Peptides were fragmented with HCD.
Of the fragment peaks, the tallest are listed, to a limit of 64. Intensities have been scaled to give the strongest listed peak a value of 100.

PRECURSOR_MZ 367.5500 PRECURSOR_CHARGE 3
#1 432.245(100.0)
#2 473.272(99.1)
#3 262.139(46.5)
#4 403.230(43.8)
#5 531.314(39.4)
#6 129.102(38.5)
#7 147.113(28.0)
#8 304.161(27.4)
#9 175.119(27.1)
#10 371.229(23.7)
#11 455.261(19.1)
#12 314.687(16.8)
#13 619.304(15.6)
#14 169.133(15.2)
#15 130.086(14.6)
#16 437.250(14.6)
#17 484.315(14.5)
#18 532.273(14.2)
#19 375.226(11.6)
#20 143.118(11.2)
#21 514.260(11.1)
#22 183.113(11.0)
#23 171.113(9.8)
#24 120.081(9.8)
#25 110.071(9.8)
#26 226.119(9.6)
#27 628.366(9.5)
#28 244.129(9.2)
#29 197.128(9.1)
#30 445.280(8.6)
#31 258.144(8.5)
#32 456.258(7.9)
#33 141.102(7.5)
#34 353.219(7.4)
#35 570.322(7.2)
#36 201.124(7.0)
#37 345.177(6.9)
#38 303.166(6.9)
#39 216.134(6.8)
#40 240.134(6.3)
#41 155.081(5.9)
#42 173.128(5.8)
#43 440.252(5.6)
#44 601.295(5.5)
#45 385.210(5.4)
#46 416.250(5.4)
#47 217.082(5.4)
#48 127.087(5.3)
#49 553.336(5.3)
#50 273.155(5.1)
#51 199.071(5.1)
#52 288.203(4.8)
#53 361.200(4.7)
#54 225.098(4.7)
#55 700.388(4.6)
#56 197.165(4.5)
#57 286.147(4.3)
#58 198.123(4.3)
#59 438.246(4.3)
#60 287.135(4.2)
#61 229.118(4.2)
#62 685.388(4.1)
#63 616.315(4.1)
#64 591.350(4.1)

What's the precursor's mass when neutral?
1099.628 Da, i.e. (m/z − 1.00728) × 3.

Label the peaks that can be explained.
mz,ion
147.113,y1 +K
262.139,y2 +D
375.226,y3 +L
432.245,y4 +G
531.314,y5 +V
628.366,y6 +P
314.687,y6^2+
685.388,y7 +G
216.134,b2 +KS
303.166,b3 +S
416.250,b4 +L
473.272,b5 +G
570.322,b6 +P
129.102,y1-18
130.086,y1-17
244.129,y2-18
198.123,b2-18
455.261,b5-18
445.280,a5
127.087,internal GP-28
143.118,internal LG-28
155.081,internal GP
169.133,internal PV-28
171.113,internal LG
173.128,internal SL-28
183.113,internal SL-18
197.128,internal PV
201.124,internal SL
229.118,internal LD
240.134,internal SLG-18
258.144,internal SLG
345.177,internal SSLG
385.210,internal VGLD

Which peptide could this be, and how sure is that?
- KSSLGPVGLDK (prob. 99%)

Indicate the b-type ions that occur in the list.
b2, b3, b4, b5 and b6.